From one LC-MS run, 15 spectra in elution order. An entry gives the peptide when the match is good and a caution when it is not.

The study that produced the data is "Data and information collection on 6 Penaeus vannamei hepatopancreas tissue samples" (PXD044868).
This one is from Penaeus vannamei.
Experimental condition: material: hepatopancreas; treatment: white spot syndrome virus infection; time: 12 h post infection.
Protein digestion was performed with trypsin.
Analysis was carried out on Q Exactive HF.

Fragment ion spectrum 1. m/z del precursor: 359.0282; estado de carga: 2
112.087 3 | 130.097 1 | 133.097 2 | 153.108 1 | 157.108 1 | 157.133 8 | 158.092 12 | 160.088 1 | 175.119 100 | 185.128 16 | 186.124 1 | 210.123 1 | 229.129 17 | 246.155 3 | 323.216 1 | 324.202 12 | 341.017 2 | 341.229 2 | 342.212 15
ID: no reliable match

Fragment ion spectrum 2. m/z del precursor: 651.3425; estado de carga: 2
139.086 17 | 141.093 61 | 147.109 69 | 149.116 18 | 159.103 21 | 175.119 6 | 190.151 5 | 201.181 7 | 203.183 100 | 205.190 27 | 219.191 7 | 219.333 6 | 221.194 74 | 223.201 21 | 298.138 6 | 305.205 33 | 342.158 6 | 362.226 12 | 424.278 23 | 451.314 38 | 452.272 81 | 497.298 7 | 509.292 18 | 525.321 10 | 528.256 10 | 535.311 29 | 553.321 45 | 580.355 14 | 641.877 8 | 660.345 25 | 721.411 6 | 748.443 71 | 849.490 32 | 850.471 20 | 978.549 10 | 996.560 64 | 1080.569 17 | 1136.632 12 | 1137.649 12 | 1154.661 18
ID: none found

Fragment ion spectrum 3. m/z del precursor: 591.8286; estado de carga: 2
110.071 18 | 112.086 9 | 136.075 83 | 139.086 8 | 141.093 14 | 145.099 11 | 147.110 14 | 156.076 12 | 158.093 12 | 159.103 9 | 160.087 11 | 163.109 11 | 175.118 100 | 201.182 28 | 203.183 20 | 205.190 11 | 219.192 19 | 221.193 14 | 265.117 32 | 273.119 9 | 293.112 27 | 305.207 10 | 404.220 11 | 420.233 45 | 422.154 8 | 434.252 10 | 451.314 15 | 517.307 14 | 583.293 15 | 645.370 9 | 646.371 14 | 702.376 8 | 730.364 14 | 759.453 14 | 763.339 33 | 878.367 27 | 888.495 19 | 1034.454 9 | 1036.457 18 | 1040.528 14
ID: [iTRAQ8plex]-EQLAFDR, probability 35%; other, probability 65%
Peak assignments:
110.071 18 = unassigned | 112.086 9 = imm R-NH3 | 136.075 83 = unassigned | 139.086 8 = unassigned | 141.093 14 = unassigned | 145.099 11 = unassigned | 147.110 14 = unassigned | 156.076 12 = unassigned | 158.093 12 = y1-NH3+ | 159.103 9 = unassigned | 160.087 11 = unassigned | 163.109 11 = unassigned | 175.118 100 = y1+ | 201.182 28 = unassigned | 203.183 20 = unassigned | 205.190 11 = unassigned | 219.192 19 = unassigned | 221.193 14 = unassigned | 265.117 32 = unassigned | 273.119 9 = y2-NH3+ | 293.112 27 = unassigned | 305.207 10 = unassigned | 404.220 11 = unassigned | 420.233 45 = unassigned | 422.154 8 = unassigned | 434.252 10 = b1+ | 451.314 15 = unassigned | 517.307 14 = unassigned | 583.293 15 = unassigned | 645.370 9 = unassigned | 646.371 14 = unassigned | 702.376 8 = unassigned | 730.364 14 = unassigned | 759.453 14 = unassigned | 763.339 33 = unassigned | 878.367 27 = unassigned | 888.495 19 = unassigned | 1034.454 9 = unassigned | 1036.457 18 = unassigned | 1040.528 14 = unassigned

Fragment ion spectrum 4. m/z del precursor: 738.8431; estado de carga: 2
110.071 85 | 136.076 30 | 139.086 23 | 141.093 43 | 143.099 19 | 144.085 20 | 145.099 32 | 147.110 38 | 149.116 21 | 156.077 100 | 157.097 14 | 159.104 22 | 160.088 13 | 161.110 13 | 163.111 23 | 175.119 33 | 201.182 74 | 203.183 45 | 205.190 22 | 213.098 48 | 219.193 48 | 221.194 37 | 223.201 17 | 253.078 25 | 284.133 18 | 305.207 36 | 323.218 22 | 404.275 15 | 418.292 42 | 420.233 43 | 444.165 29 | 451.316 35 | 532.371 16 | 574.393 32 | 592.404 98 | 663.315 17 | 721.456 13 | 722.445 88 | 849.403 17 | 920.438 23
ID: unknown

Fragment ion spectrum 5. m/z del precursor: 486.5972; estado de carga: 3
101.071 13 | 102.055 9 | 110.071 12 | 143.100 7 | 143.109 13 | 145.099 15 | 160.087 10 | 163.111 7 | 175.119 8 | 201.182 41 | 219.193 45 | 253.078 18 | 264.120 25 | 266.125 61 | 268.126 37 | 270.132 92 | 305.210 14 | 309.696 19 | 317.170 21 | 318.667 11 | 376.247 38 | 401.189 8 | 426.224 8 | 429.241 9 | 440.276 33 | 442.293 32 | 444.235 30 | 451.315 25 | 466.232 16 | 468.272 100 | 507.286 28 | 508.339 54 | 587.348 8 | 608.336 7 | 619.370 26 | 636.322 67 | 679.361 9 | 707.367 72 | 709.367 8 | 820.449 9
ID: [iTRAQ8plex]-HDQWLEAVR, probability 30%; other, probability 70%
Peak assignments:
101.071 13 = imm Q | 102.055 9 = imm E | 110.071 12 = imm H | 143.100 7 = unassigned | 143.109 13 = unassigned | 145.099 15 = unassigned | 160.087 10 = unassigned | 163.111 7 = unassigned | 175.119 8 = y1+ | 201.182 41 = unassigned | 219.193 45 = unassigned | 253.078 18 = unassigned | 264.120 25 = unassigned | 266.125 61 = unassigned | 268.126 37 = unassigned | 270.132 92 = unassigned | 305.210 14 = unassigned | 309.696 19 = unassigned | 317.170 21 = unassigned | 318.667 11 = unassigned | 376.247 38 = unassigned | 401.189 8 = unassigned | 426.224 8 = unassigned | 429.241 9 = unassigned | 440.276 33 = unassigned | 442.293 32 = unassigned | 444.235 30 = unassigned | 451.315 25 = unassigned | 466.232 16 = unassigned | 468.272 100 = unassigned | 507.286 28 = unassigned | 508.339 54 = unassigned | 587.348 8 = y5+ | 608.336 7 = unassigned | 619.370 26 = unassigned | 636.322 67 = unassigned | 679.361 9 = unassigned | 707.367 72 = unassigned | 709.367 8 = unassigned | 820.449 9 = unassigned

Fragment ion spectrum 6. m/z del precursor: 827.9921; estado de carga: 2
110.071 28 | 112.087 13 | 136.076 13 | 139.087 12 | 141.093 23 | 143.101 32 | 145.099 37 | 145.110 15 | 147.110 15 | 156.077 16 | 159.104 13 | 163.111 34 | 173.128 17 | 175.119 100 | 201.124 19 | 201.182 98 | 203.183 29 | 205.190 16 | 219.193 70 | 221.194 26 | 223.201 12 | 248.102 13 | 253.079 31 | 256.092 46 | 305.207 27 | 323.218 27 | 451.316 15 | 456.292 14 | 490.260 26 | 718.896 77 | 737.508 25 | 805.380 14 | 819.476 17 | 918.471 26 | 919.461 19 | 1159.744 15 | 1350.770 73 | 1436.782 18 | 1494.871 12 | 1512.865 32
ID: [iTRAQ8plex]-K[iTRAQ8plex]LWEVSER, probability 70%; other, probability 30%
Peak assignments:
110.071 28 = unassigned | 112.087 13 = imm R-NH3 | 136.076 13 = unassigned | 139.087 12 = unassigned | 141.093 23 = unassigned | 143.101 32 = unassigned | 145.099 37 = unassigned | 145.110 15 = unassigned | 147.110 15 = unassigned | 156.077 16 = unassigned | 159.104 13 = unassigned | 163.111 34 = unassigned | 173.128 17 = unassigned | 175.119 100 = y1+ | 201.124 19 = unassigned | 201.182 98 = unassigned | 203.183 29 = unassigned | 205.190 16 = unassigned | 219.193 70 = unassigned | 221.194 26 = unassigned | 223.201 12 = unassigned | 248.102 13 = unassigned | 253.079 31 = unassigned | 256.092 46 = unassigned | 305.207 27 = unassigned | 323.218 27 = unassigned | 451.316 15 = unassigned | 456.292 14 = unassigned | 490.260 26 = y4+ | 718.896 77 = unassigned | 737.508 25 = b1+ | 805.380 14 = y6+ | 819.476 17 = precursor-NH3++ | 918.471 26 = y7+ | 919.461 19 = unassigned | 1159.744 15 = unassigned | 1350.770 73 = unassigned | 1436.782 18 = unassigned | 1494.871 12 = unassigned | 1512.865 32 = unassigned

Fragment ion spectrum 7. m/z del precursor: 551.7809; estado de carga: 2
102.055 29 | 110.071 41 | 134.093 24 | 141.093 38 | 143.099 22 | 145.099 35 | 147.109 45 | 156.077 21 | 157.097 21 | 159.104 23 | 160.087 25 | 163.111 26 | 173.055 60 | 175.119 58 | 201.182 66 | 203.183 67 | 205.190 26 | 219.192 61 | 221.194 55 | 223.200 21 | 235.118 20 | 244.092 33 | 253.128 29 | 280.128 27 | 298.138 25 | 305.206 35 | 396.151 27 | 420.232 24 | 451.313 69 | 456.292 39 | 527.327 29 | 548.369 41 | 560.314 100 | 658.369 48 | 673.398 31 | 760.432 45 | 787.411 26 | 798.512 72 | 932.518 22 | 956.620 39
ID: [Acetyl]-ATTEMAPIAR, probability 90%
Peak assignments:
102.055 29 = imm E | 110.071 41 = unassigned | 134.093 24 = unassigned | 141.093 38 = unassigned | 143.099 22 = unassigned | 145.099 35 = unassigned | 147.109 45 = unassigned | 156.077 21 = unassigned | 157.097 21 = unassigned | 159.104 23 = unassigned | 160.087 25 = unassigned | 163.111 26 = unassigned | 173.055 60 = unassigned | 175.119 58 = y1+ | 201.182 66 = unassigned | 203.183 67 = unassigned | 205.190 26 = unassigned | 219.192 61 = unassigned | 221.194 55 = unassigned | 223.200 21 = unassigned | 235.118 20 = unassigned | 244.092 33 = unassigned | 253.128 29 = unassigned | 280.128 27 = unassigned | 298.138 25 = b3-H2O+ | 305.206 35 = unassigned | 396.151 27 = unassigned | 420.232 24 = unassigned | 451.313 69 = unassigned | 456.292 39 = y4+ | 527.327 29 = y5+ | 548.369 41 = unassigned | 560.314 100 = unassigned | 658.369 48 = y6+ | 673.398 31 = unassigned | 760.432 45 = unassigned | 787.411 26 = y7+ | 798.512 72 = unassigned | 932.518 22 = unassigned | 956.620 39 = unassigned

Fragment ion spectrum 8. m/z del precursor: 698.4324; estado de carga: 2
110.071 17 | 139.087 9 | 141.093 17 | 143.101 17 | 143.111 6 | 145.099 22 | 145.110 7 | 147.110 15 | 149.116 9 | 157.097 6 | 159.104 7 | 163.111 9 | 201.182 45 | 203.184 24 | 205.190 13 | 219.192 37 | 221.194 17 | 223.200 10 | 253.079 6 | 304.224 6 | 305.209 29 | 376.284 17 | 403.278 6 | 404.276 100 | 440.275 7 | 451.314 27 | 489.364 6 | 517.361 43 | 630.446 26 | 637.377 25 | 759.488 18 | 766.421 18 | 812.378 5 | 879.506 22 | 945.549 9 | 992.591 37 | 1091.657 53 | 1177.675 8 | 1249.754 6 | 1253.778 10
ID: [iTRAQ8plex]-VLLEGEK[iTRAQ8plex], probability 80%; other, probability 20%
Peak assignments:
110.071 17 = unassigned | 139.087 9 = unassigned | 141.093 17 = unassigned | 143.101 17 = unassigned | 143.111 6 = unassigned | 145.099 22 = unassigned | 145.110 7 = unassigned | 147.110 15 = unassigned | 149.116 9 = unassigned | 157.097 6 = unassigned | 159.104 7 = unassigned | 163.111 9 = unassigned | 201.182 45 = unassigned | 203.184 24 = unassigned | 205.190 13 = unassigned | 219.192 37 = unassigned | 221.194 17 = unassigned | 223.200 10 = unassigned | 253.079 6 = unassigned | 304.224 6 = unassigned | 305.209 29 = cleaved tag | 376.284 17 = a1+ | 403.278 6 = unassigned | 404.276 100 = b1+ | 440.275 7 = unassigned | 451.314 27 = y1+ | 489.364 6 = a2+ | 517.361 43 = b2+ | 630.446 26 = b3+ | 637.377 25 = y3+ | 759.488 18 = b4+ | 766.421 18 = y4+ | 812.378 5 = unassigned | 879.506 22 = y5+ | 945.549 9 = b6+ | 992.591 37 = y6+ | 1091.657 53 = unassigned | 1177.675 8 = unassigned | 1249.754 6 = unassigned | 1253.778 10 = unassigned

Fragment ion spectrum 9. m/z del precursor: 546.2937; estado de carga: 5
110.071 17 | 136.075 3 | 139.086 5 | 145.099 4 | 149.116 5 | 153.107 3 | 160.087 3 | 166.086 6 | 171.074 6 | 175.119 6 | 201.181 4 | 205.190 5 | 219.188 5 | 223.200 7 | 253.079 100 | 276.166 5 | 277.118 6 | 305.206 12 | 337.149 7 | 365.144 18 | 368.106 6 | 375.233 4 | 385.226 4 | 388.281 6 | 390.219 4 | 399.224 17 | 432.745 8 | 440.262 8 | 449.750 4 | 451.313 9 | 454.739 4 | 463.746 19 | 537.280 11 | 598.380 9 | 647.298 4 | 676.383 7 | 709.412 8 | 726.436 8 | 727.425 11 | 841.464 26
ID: [iTRAQ8plex]-FHTSTNLGVADIHQLGLDEVTR, probability 35%; other, probability 65%
Peak assignments:
110.071 17 = imm H | 136.075 3 = unassigned | 139.086 5 = unassigned | 145.099 4 = unassigned | 149.116 5 = unassigned | 153.107 3 = unassigned | 160.087 3 = unassigned | 166.086 6 = unassigned | 171.074 6 = unassigned | 175.119 6 = y1+ | 201.181 4 = unassigned | 205.190 5 = unassigned | 219.188 5 = unassigned | 223.200 7 = unassigned | 253.079 100 = unassigned | 276.166 5 = y2+ | 277.118 6 = unassigned | 305.206 12 = unassigned | 337.149 7 = unassigned | 365.144 18 = unassigned | 368.106 6 = unassigned | 375.233 4 = y3+ | 385.226 4 = unassigned | 388.281 6 = unassigned | 390.219 4 = unassigned | 399.224 17 = unassigned | 432.745 8 = unassigned | 440.262 8 = unassigned | 449.750 4 = unassigned | 451.313 9 = unassigned | 454.739 4 = unassigned | 463.746 19 = unassigned | 537.280 11 = unassigned | 598.380 9 = unassigned | 647.298 4 = unassigned | 676.383 7 = unassigned | 709.412 8 = unassigned | 726.436 8 = unassigned | 727.425 11 = unassigned | 841.464 26 = unassigned

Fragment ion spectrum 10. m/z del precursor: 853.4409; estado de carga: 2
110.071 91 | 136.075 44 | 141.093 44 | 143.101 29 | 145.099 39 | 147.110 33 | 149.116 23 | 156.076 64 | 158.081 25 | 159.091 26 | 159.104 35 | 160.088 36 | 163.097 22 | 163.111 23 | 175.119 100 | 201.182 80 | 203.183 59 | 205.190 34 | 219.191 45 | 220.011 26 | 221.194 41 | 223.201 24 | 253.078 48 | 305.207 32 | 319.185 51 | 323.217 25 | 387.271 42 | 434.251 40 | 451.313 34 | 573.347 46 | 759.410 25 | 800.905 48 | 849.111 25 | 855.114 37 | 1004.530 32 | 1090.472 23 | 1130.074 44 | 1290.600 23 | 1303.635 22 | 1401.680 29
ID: [iTRAQ8plex]-EQAAQDADWVLR, probability 75%; other, probability 25%
Peak assignments:
110.071 91 = unassigned | 136.075 44 = unassigned | 141.093 44 = unassigned | 143.101 29 = unassigned | 145.099 39 = unassigned | 147.110 33 = unassigned | 149.116 23 = unassigned | 156.076 64 = unassigned | 158.081 25 = unassigned | 159.091 26 = imm W | 159.104 35 = unassigned | 160.088 36 = unassigned | 163.097 22 = unassigned | 163.111 23 = unassigned | 175.119 100 = y1+ | 201.182 80 = unassigned | 203.183 59 = unassigned | 205.190 34 = unassigned | 219.191 45 = unassigned | 220.011 26 = unassigned | 221.194 41 = unassigned | 223.201 24 = unassigned | 253.078 48 = unassigned | 305.207 32 = unassigned | 319.185 51 = unassigned | 323.217 25 = unassigned | 387.271 42 = y3+ | 434.251 40 = b1+ | 451.313 34 = unassigned | 573.347 46 = y4+ | 759.410 25 = y6+ | 800.905 48 = unassigned | 849.111 25 = unassigned | 855.114 37 = unassigned | 1004.530 32 = unassigned | 1090.472 23 = unassigned | 1130.074 44 = unassigned | 1290.600 23 = unassigned | 1303.635 22 = unassigned | 1401.680 29 = unassigned

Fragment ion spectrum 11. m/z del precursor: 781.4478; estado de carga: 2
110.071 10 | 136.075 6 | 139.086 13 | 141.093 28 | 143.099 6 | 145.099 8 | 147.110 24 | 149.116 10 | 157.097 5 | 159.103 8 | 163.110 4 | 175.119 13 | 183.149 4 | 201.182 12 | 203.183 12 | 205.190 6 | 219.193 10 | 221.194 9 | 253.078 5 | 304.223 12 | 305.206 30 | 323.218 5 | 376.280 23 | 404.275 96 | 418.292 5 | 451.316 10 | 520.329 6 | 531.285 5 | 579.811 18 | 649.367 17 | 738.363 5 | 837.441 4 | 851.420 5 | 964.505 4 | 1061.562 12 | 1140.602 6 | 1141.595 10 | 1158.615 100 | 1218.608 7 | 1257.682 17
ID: [iTRAQ8plex]-VPPLSDEVVFR, probability 98%
Peak assignments:
110.071 10 = unassigned | 136.075 6 = unassigned | 139.086 13 = unassigned | 141.093 28 = unassigned | 143.099 6 = unassigned | 145.099 8 = unassigned | 147.110 24 = unassigned | 149.116 10 = unassigned | 157.097 5 = unassigned | 159.103 8 = unassigned | 163.110 4 = unassigned | 175.119 13 = y1+ | 183.149 4 = unassigned | 201.182 12 = unassigned | 203.183 12 = unassigned | 205.190 6 = unassigned | 219.193 10 = unassigned | 221.194 9 = unassigned | 253.078 5 = unassigned | 304.223 12 = unassigned | 305.206 30 = unassigned | 323.218 5 = unassigned | 376.280 23 = unassigned | 404.275 96 = unassigned | 418.292 5 = unassigned | 451.316 10 = unassigned | 520.329 6 = y4+ | 531.285 5 = y9++ | 579.811 18 = y10++ | 649.367 17 = y5+ | 738.363 5 = unassigned | 837.441 4 = unassigned | 851.420 5 = y7+ | 964.505 4 = y8+ | 1061.562 12 = y9+ | 1140.602 6 = y10-H2O+ | 1141.595 10 = y10-NH3+ | 1158.615 100 = y10+ | 1218.608 7 = unassigned | 1257.682 17 = unassigned

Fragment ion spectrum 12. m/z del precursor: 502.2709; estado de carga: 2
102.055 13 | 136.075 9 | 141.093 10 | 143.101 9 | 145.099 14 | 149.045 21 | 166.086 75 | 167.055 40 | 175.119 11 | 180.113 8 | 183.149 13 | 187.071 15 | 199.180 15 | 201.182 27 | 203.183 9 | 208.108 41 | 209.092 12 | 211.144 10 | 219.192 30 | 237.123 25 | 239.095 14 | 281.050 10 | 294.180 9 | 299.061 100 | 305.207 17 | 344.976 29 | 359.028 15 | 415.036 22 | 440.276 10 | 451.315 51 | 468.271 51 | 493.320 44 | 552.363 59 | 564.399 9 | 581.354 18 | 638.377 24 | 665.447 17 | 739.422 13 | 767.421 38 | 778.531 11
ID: no reliable match

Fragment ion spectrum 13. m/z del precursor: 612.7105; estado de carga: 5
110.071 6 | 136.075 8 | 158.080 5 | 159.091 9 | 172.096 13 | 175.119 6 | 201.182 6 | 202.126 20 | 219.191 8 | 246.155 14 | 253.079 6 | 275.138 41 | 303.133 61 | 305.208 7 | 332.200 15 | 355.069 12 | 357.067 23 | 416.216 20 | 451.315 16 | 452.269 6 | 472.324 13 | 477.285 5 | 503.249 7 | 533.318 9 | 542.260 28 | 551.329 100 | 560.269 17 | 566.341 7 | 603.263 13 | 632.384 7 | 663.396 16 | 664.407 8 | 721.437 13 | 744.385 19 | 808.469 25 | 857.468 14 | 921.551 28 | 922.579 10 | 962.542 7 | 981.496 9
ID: no confident match

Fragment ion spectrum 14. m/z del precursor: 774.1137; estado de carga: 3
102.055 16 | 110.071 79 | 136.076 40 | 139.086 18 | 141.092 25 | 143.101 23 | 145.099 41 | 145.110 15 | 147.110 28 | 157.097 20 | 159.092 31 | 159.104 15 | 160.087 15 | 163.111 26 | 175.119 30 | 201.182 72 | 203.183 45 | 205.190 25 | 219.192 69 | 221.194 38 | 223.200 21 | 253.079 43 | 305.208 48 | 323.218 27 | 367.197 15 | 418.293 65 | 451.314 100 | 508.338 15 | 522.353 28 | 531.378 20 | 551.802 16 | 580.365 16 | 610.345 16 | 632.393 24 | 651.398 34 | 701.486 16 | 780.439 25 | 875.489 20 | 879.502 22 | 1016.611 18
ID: [iTRAQ8plex]-LLGLGNSGPSQLVEEAK[iTRAQ8plex], probability 98%
Peak assignments:
102.055 16 = imm E | 110.071 79 = unassigned | 136.076 40 = unassigned | 139.086 18 = unassigned | 141.092 25 = unassigned | 143.101 23 = unassigned | 145.099 41 = unassigned | 145.110 15 = unassigned | 147.110 28 = unassigned | 157.097 20 = unassigned | 159.092 31 = unassigned | 159.104 15 = unassigned | 160.087 15 = unassigned | 163.111 26 = unassigned | 175.119 30 = unassigned | 201.182 72 = unassigned | 203.183 45 = unassigned | 205.190 25 = unassigned | 219.192 69 = unassigned | 221.194 38 = unassigned | 223.200 21 = unassigned | 253.079 43 = unassigned | 305.208 48 = unassigned | 323.218 27 = unassigned | 367.197 15 = unassigned | 418.293 65 = b1+ | 451.314 100 = y1+ | 508.338 15 = unassigned | 522.353 28 = y2+ | 531.378 20 = b2+ | 551.802 16 = unassigned | 580.365 16 = unassigned | 610.345 16 = unassigned | 632.393 24 = unassigned | 651.398 34 = y3+ | 701.486 16 = b4+ | 780.439 25 = y4+ | 875.489 20 = unassigned | 879.502 22 = y5+ | 1016.611 18 = b8+

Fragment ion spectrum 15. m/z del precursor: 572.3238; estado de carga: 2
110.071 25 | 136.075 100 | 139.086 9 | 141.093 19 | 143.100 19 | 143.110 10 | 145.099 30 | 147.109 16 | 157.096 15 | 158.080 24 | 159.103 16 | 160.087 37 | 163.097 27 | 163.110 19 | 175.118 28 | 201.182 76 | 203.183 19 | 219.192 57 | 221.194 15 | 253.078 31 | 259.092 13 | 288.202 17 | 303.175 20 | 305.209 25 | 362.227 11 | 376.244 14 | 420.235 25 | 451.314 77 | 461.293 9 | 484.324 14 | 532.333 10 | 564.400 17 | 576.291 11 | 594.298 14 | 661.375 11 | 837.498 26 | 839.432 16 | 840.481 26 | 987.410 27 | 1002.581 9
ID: no peptide assigned